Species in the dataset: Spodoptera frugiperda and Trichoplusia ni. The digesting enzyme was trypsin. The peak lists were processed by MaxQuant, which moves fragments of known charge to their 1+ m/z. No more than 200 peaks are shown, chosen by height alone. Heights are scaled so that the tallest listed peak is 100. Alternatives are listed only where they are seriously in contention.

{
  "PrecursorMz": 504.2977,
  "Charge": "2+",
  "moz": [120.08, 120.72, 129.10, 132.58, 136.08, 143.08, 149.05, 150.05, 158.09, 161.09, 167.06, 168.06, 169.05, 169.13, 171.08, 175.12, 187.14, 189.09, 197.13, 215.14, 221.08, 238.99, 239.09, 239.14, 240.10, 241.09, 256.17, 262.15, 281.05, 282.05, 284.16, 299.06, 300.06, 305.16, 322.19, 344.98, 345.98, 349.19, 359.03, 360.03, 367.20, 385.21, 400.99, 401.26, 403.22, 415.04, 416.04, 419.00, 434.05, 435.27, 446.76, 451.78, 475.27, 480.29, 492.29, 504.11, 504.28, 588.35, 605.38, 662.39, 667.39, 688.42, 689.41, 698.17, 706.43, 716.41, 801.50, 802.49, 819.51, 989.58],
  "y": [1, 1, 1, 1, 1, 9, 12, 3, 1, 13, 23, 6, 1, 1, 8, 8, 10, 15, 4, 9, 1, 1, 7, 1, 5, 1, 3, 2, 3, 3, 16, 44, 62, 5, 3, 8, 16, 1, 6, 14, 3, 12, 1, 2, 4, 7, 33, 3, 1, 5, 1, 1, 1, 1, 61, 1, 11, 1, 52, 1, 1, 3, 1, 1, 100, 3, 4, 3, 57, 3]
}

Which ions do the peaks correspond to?
175.12 → y1
322.19 → y2
435.27 → y3
492.29 → y4
605.38 → y5
706.43 → y6
819.51 → y7
189.09 → b2
403.22 → b4
158.09 → y1-NH3
305.16 → y2-NH3
475.27 → y4-NH3
588.35 → y5-NH3
688.42 → y6-H2O
801.50 → y7-H2O
802.49 → y7-NH3
401.26 → y7-H2O 2+
451.78 → y8-H2O 2+
171.08 → b2-H2O
284.16 → b3-H2O
385.21 → b4-H2O
161.09 → a2
187.14 → TL-CO internal
197.13 → TL-H2O internal
215.14 → TL internal
120.08 → imm F

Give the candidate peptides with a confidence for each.
STLTLGLFR (near certain)

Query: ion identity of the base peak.
The ion y6 accounts for m/z 706.43: the last 6 residues (TLGLFR), charge 1+.